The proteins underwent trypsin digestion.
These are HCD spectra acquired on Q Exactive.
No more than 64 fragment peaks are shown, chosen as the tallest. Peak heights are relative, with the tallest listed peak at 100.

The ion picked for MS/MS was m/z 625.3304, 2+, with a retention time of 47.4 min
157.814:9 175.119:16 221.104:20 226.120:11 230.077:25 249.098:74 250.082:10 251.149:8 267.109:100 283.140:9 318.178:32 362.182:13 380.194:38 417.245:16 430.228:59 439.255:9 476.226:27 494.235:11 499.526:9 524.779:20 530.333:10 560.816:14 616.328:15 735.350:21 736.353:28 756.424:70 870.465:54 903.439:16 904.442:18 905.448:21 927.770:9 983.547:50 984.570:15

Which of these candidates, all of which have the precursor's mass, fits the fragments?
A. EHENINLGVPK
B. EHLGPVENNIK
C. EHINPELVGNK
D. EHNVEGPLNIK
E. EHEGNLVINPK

The peptide is EHINPELVGNK (C).

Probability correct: 0.99
Explained peaks: 267.109 b2, 249.098 b2-H2O, 756.424 y7, 870.465 y8, 983.547 y9, 380.194 b3, 318.178 y3, 476.226 b4-H2O, 417.245 y4, 616.328 parent-H2O++, 560.816 y10++, 362.182 b3-H2O, 494.235 b4, 530.333 y5, 439.255 int PELV, 251.149 int HI